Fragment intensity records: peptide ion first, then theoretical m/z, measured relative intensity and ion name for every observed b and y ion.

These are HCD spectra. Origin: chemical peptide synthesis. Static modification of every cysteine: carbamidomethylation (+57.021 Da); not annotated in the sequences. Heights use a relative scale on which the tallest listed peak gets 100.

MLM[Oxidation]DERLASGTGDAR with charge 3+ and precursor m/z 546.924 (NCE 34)
175.119	48	y1
245.132	10	b2
246.156	100	y2
260.130	1	y5²⁺
361.183	1	y3
392.167	1	b3
396.673	3	b6²⁺
418.204	5	y4
502.268	7	y10²⁺
519.252	3	y5
566.789	55	y11²⁺
576.274	10	y6
611.284	3	b11²⁺
624.302	27	y12²⁺
663.306	17	y7
697.820	37	y13²⁺
734.343	7	y8
754.362	19	y14²⁺
792.338	1	b6
847.427	4	y9
905.422	1	b7

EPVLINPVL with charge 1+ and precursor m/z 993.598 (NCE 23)
231.170	1	y2
326.171	3	b3
328.223	20	y3
439.255	17	b4
442.266	58	y4
552.339	45	b5
555.350	9	y5
666.382	100	b6
668.434	12	y6
763.435	6	b7
767.503	2	y7
862.503	25	b8
864.555	1	y8

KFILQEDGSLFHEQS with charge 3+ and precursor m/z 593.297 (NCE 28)
106.050	42	y1
234.108	6	y2
276.171	15	b2
315.702	16	b5²⁺
363.151	10	y3
380.224	4	b6²⁺
380.685	12	y6²⁺
389.255	65	b3
452.712	4	y8²⁺
500.210	34	y4
502.339	92	b4
509.764	5	b9²⁺
630.397	55	b5
638.776	4	y11²⁺
647.278	100	y5
708.370	4	b12²⁺
759.440	23	b6
760.362	39	y6
772.891	23	b13²⁺
836.920	40	b14²⁺
847.394	19	y7
874.467	21	b7
904.416	35	y8
931.488	19	b8
1018.520	30	b9
1148.485	10	y10

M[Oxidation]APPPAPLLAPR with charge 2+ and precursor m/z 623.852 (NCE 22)
219.080	4	b2
272.172	1	y2
316.133	2	b3
343.209	1	y3
413.185	1	b4
417.763	1	y8²⁺
466.290	2	y9²⁺
514.816	100	y10²⁺
550.335	1	y11²⁺
581.275	1	b6
666.430	1	y6
737.467	1	y7
834.520	2	y8
904.496	1	b9
931.572	4	y9
975.533	1	b10
1028.625	9	y10
1099.662	1	y11

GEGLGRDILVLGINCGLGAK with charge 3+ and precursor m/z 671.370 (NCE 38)
147.113	34	y1
187.071	18	b2
218.150	6	y2
244.093	8	b3
275.171	35	y3
388.255	16	y4
445.277	36	y5
605.308	36	y6
685.326	33	b7
719.350	61	y7
798.410	45	b8
832.435	16	y8
889.456	85	y9
911.495	100	b9
913.519	5	y18²⁺
1002.540	30	y10
1010.563	62	b10
1101.609	5	y11
1180.668	18	b12

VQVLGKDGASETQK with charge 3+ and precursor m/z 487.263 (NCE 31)
147.113	18	y1
228.134	68	b2
275.171	4	y2
327.203	11	b3
376.219	11	y3
482.241	15	y9²⁺
505.262	6	y4
510.751	52	y10²⁺
567.293	73	y11²⁺
592.294	15	y5
593.309	5	b12²⁺
616.828	100	y12²⁺
663.331	8	y6
680.857	15	y13²⁺
720.352	18	y7
835.379	28	y8
1020.496	23	y10
1133.580	4	y11